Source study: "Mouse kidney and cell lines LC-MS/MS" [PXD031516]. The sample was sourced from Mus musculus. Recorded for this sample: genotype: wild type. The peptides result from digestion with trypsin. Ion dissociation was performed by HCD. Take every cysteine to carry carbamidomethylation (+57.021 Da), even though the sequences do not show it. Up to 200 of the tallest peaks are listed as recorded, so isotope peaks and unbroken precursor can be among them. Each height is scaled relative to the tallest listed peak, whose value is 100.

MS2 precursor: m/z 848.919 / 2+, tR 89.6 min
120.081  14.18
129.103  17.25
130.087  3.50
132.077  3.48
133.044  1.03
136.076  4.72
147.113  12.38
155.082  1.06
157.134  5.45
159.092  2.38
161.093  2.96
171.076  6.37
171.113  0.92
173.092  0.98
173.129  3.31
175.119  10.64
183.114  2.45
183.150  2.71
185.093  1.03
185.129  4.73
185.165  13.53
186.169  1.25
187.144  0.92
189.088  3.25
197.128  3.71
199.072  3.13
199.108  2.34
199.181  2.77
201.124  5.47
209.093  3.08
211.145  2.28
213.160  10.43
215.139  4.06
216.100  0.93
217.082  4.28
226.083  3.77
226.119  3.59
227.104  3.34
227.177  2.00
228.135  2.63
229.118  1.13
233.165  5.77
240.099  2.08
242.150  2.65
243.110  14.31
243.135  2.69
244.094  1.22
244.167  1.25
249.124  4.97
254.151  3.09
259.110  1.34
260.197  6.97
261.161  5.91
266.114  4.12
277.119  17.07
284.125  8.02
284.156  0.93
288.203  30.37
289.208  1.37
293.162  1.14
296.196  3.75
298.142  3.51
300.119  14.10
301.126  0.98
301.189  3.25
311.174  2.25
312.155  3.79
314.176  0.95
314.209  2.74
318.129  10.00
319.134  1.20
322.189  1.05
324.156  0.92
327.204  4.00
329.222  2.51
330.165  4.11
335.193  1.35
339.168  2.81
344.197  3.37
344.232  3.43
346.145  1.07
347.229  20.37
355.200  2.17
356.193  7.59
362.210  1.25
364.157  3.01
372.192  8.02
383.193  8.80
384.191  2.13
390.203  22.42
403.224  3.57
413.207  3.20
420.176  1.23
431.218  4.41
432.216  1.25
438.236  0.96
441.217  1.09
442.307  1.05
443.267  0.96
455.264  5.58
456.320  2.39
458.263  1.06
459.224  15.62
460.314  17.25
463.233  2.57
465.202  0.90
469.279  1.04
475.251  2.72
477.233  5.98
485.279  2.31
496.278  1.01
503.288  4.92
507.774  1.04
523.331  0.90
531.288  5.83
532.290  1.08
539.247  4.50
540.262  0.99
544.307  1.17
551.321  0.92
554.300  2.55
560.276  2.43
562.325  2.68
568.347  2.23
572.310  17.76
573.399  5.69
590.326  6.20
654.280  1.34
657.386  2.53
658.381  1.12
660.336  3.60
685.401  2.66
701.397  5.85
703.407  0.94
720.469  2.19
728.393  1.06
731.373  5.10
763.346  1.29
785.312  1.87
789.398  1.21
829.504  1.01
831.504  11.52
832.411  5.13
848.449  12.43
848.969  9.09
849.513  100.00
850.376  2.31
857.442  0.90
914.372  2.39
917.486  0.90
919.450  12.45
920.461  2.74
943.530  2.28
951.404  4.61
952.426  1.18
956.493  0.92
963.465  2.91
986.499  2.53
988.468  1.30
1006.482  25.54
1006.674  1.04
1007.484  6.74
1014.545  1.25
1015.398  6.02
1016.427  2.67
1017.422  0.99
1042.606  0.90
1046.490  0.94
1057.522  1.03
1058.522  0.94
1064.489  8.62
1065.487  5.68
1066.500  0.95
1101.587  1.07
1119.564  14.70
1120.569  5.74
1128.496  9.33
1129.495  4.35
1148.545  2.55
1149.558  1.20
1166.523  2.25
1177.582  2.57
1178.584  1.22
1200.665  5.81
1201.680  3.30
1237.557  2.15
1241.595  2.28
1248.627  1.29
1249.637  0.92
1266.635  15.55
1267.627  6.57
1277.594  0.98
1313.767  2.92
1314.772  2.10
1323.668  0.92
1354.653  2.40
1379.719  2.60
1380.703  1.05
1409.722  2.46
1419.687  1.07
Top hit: TSEIFLSSTAEGADLR, 90%
Modifications: none
Chemical formula: C72H117N19O28
Calculated monoisotopic mass: 1695.8315 Da
Intensity explained: 29%
Cleavages seen: 13 of 15
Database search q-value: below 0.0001
Measured neutral mass: 1695.823 Da
Fragment assignments:
120.081	immonium F
161.093	a2
171.076	b2-H2O
175.119	y1
189.088	b2
244.094	int GAD
288.203	y2
289.208	y2 M+1
300.119	b3-H2O
312.155	int SEI-H2O
318.129	b3
319.134	b3 M+1
330.165	int SEI
372.192	int EIF-H2O
390.203	int EIF
403.224	y3
413.207	b4-H2O
431.218	b4
477.233	int SEIF
503.288	int EIFL
531.288	y5
532.290	y5 M+1
660.336	y6
731.373	y7
789.398	y15-H2O^2+
832.411	y8
919.450	y9
920.461	y9 M+1
988.468	y10-H2O
1006.482	y10
1007.484	y10 M+1
1119.564	y11
1120.569	y11 M+1
1148.545	b11-H2O
1149.558	b11-H2O M+1
1248.627	y12-H2O
1249.637	y12-H2O M+1
1266.635	y12
1379.719	y13